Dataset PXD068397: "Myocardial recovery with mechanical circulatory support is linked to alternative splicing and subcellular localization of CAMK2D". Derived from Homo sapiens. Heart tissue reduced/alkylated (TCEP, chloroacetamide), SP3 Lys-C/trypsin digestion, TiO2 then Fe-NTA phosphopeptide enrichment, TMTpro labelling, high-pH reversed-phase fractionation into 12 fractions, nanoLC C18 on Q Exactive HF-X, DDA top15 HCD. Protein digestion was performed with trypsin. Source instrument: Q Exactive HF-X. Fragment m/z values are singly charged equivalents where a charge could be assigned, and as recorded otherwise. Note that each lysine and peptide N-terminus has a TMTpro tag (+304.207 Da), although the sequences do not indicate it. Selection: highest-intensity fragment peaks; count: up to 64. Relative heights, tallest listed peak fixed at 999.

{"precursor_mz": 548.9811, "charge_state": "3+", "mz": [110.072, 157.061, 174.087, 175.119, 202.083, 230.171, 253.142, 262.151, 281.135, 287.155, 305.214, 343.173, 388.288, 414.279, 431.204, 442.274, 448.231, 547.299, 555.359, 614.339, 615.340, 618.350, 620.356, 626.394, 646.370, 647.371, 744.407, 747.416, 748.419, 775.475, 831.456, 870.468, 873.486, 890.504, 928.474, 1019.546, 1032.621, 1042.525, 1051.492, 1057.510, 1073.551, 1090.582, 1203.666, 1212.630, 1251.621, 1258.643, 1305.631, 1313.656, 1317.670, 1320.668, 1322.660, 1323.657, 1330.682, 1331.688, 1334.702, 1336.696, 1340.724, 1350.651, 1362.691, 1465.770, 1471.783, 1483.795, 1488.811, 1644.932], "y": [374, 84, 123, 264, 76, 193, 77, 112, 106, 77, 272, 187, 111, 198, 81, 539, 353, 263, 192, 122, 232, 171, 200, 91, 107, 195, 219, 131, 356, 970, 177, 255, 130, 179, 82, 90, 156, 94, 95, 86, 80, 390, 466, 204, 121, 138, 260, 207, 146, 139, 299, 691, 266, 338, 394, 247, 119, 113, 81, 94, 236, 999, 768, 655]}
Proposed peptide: HIAEDAD[-18.0106]RK (0.85)
Formula: C59[13C]14H119N17[15N]4O21
Calculated mass: 1643.9240 Da
Precursor error: -1.6 ppm
Share of listed intensity explained: 31%
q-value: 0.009
Protein's organism: Homo sapiens
Order not shown by the fragments: A6-K9
Peak labels:
| m/z | ion |
|---|---|
| 110.072 | H immonium |
| 305.214 | whole tag |
| 414.279 | a1 |
| 442.274 | b1 |
| 555.359 | b2 |
| 626.394 | b3 |
| 775.475 | y4 |
| 870.468 | b5 |
| 890.504 | y5 |
| 1019.546 | y6 |
| 1073.551 | y7-NH3 |
| 1090.582 | y7 |
| 1203.666 | y8 |
| 1644.932 | parent |